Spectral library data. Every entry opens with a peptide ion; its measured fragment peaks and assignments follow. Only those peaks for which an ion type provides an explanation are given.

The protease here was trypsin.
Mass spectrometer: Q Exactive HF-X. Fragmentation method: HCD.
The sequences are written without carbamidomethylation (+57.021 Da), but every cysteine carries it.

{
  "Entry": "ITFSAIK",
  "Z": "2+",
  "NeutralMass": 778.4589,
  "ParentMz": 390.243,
  "m_z": [120.08,129.10,130.09,147.12,187.15,197.13,201.13,215.14,221.13,242.19,249.13,260.20,288.14,306.15,318.15,331.24,336.16,407.20,418.27,492.29,502.27,520.29,547.33,565.34,648.38,666.39],
  "abundance": [18.3,44.5,8.4,21.0,59.9,5.1,18.8,27.6,6.6,7.2,7.6,22.1,23.0,15.8,4.0,11.8,4.3,14.2,25.2,4.4,3.7,5.3,4.3,78.0,6.4,100.0],
  "assignment": ["F immonium","y1-H2O","y1-NH3","y1","a2","b2-H2O","y4-NH3(2+)","b2","internal TF-CO","y2-H2O","internal TF","y2","internal FSA-H2O","internal FSA","internal TFS-H2O","y3","internal TFS","internal TFSA","y4","a5","b5-H2O","b5","y5-H2O","y5","y6-H2O","y6"]
}
Probability: 99%

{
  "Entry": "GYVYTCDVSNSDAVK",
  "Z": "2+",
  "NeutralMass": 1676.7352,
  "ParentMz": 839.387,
  "m_z": [129.10,136.08,147.12,193.10,221.10,235.15,237.13,246.18,263.14,265.12,317.22,320.17,364.19,377.12,432.25,519.28,547.75,598.27,633.33,670.80,720.36,729.35,819.43,934.46,1094.50,1195.54,1358.62],
  "abundance": [8.8,30.7,20.8,46.3,100.0,16.7,8.6,8.8,12.8,15.1,7.9,86.1,6.9,7.0,7.4,10.3,9.6,7.9,13.9,6.7,54.4,6.8,22.8,29.5,52.2,67.6,45.3],
  "assignment": ["y1-H2O","Y immonium","y1","a2","b2","internal YV-CO","internal YT-CO","y2","internal YV","internal YT","y3","b3","internal VYT","internal TCD","y4","y5","y10(2+)","y11(2+)","y6","y12-H2O(2+)","y7","y13(2+)","y8","y9","y10","y11","y12"]
}
Probability: 99%

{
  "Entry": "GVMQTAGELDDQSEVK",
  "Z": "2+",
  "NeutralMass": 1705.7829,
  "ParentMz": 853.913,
  "m_z": [101.07,104.05,129.10,130.09,147.11,157.10,187.07,212.11,230.12,246.18,260.11,288.14,343.15,361.16,375.23,416.20,462.26,499.24,500.23,517.25,570.28,573.30,588.29,590.32,701.34,705.35,766.86,820.38,844.90,933.47,1062.51,1119.53,1190.57,1273.60,1291.62,1402.66,1419.67],
  "abundance": [11.8,65.6,28.4,8.0,25.7,16.6,4.6,9.5,18.0,17.1,80.3,20.5,8.7,17.2,7.2,7.9,18.1,7.4,6.3,14.3,11.7,6.2,7.5,20.2,15.7,19.8,9.3,32.6,4.8,41.6,17.0,100.0,69.8,5.6,65.8,10.5,7.6],
  "assignment": ["Q immonium","M immonium","a2","y1-NH3","y1","b2","internal GE","internal QT-H2O","internal QT","y2","internal MQ","b3","internal MQT-H2O","internal MQT","y3","b4","y4","b5-H2O","b5-NH3","b5","b6-H2O","y5-NH3","b6","y5","y13-H2O(2+)","y6","y14-H2O(2+)","y7","precursor-H2O(2+)","y8","y9","y10","y11","y12-H2O","y12","y13-NH3","y13"]
}
Probability: 99%